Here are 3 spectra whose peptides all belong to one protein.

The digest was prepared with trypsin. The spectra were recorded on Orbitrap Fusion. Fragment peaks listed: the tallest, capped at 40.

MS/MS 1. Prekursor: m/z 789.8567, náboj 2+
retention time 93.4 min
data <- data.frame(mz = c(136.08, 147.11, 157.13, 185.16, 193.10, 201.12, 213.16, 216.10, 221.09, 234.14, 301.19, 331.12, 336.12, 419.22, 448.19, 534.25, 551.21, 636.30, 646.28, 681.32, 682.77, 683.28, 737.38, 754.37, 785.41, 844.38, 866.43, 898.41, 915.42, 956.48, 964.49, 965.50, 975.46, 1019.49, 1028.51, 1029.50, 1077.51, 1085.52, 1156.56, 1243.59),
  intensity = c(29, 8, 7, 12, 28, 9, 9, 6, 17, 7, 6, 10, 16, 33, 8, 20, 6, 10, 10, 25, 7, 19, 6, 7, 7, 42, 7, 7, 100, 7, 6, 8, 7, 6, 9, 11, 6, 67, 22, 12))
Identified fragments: 147.11 y1, 234.14 y2, 419.22 y4, 534.25 y5, 681.32 y6, 844.38 y7, 915.42 y8, 1028.51 y9, 1085.52 y10, 1156.56 y11, 1243.59 y12, 221.09 b2, 336.12 b3, 551.21 b6, 646.28 b7-H2O, 193.10 a2, 216.10 internal-QS, 331.12 internal-DSAG, 448.19 internal-FDGQ, 136.08 imm(Y), 1029.50 y9 isotope
Leading candidate: GYDSAGIAYFDGQSK - 99%

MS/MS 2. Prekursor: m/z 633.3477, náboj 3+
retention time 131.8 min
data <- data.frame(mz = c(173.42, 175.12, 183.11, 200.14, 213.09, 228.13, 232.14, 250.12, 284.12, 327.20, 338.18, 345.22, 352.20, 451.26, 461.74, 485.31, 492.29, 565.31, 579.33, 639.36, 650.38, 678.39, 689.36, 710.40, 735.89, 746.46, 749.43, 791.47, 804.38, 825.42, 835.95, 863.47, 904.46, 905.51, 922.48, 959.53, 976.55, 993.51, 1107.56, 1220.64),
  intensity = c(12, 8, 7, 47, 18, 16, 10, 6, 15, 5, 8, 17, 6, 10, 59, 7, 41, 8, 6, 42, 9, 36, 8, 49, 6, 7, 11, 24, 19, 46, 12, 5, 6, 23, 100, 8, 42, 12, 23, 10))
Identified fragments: 175.12 y1, 232.14 y2, 345.22 y3, 492.29 y4, 639.36 y5, 710.40 y6, 825.42 y7, 922.48 y8, 461.74 y8²⁺, 993.51 y9, 1107.56 y10, 1220.64 y11, 735.89 y13²⁺, 835.95 y15²⁺, 228.13 b2, 327.20 b3, 565.31 b5, 678.39 b6, 791.47 b7, 905.51 b8, 976.55 b9, 904.46 y8-H2O, 959.53 b9-NH3, 200.14 a2, 213.09 internal-PD, 284.12 internal-APD, 338.18 internal-VTH, 352.20 internal-THL, 451.26 internal-LVTH
Leading candidate: NLVTHLINAPDAFFIGR - 99%

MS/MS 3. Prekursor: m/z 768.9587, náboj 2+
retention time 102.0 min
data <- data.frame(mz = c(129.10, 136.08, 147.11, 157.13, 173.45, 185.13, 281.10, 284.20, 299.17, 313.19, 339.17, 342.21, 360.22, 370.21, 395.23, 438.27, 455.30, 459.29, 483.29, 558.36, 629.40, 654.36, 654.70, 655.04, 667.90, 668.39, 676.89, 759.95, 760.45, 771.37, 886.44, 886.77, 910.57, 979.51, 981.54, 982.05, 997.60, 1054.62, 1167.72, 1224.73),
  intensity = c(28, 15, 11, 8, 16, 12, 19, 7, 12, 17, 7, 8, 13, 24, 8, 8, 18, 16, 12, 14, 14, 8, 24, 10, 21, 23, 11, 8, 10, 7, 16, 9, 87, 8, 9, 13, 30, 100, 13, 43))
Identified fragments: 147.11 y1, 360.22 y3, 459.29 y4, 558.36 y5, 629.40 y6, 910.57 y9, 997.60 y10, 1054.62 y11, 1167.72 y12, 1224.73 y13, 676.89 y14²⁺, 185.13 b2, 313.19 b3, 370.21 b4, 483.29 b5, 129.10 y1-H2O, 342.21 y3-H2O, 667.90 y14-H2O²⁺, 157.13 a2, 455.30 a5, 759.95 p-H2O²⁺, 760.45 p-NH3²⁺, 284.20 internal-LAV, 299.17 internal-QGL, 668.39 y14-H2O²⁺ isotope
Leading candidate: LAQGLGSPALAVVNVK - 99%

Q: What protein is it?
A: Glutamine--fructose-6-phosphate aminotransferase [isomerizing] (glmS, C0D9W7, [Clostridium] asparagiforme).

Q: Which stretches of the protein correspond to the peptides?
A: GYDSAGIAYFDGQSK (28-42), LAQGLGSPALAVVNVK (361-376), NLVTHLINAPDAFFIGR (456-472).

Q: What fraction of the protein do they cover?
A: 8% of the sequence (48 out of 608 residues).